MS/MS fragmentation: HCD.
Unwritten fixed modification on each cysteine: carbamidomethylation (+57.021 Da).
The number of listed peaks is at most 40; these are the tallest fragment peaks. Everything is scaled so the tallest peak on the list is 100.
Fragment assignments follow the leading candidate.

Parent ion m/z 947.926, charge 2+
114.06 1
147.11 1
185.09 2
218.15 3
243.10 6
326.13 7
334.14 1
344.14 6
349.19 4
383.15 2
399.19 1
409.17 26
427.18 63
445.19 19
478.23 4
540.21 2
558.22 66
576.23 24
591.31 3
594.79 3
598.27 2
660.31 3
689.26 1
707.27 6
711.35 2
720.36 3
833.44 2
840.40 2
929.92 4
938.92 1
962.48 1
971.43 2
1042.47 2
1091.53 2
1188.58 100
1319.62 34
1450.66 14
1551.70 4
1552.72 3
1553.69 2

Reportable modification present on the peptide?
Yes, the following: acetylation on the N-terminus.

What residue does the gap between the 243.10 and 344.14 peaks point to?
That is a gap of 101.04, so it matches threonine (T) (residue mass 101.05).

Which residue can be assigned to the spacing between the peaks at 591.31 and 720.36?
Peak-to-peak difference 129.05; matches glutamate (E), residue mass 129.04.

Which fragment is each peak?
y1 +K at 147.11 | y2 +A at 218.15 | y3 +M at 349.19 | y4 +E at 478.23 | y5 +L at 591.31 | y6 +E at 720.36 | y7 +I at 833.44 | y8 +E at 962.48 | y9 +E at 1091.53 | y10 +P at 1188.58 | y10++ at 594.79 | y11 +M at 1319.62 | y11++ at 660.31 | y12 +M at 1450.66 | y13 +T at 1551.70 | b1 +(+42.01)-A at 114.06 | b2 +E at 243.10 | b3 +T at 344.14 | b4 +T at 445.19 | b5 +M at 576.23 | b6 +M at 707.27 | b3-H2O at 326.13 | b4-H2O at 427.18 | b5-H2O at 558.22 | b6-H2O at 689.26 | p-H2O++ at 938.92 | internal-TTM at 334.14 | internal-PEEIE at 598.27 | internal-PEEIEL at 711.35

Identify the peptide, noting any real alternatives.
(+42.01)-AETTMMPEEIELEMAK (99%)